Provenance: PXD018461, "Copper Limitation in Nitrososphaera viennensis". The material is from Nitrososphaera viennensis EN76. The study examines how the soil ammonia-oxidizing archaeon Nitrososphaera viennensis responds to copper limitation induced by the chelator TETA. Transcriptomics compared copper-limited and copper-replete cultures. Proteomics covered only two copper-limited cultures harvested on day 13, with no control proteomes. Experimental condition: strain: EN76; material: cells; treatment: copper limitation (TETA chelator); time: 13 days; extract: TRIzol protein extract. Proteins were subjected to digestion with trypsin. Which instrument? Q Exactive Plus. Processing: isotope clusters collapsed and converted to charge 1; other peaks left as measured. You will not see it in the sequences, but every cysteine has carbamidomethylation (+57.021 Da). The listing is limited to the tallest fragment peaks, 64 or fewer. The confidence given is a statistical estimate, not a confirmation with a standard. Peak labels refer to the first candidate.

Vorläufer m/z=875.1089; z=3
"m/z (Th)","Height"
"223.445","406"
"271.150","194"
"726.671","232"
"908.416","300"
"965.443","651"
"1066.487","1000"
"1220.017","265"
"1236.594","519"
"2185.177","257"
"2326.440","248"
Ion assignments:
y8: 908.416
y9: 965.443
y10: 1066.487
y12: 1236.594
Top candidate: GDSDYGKKPVVIQGITGSYGSTHTR
Reliability: weak, 60%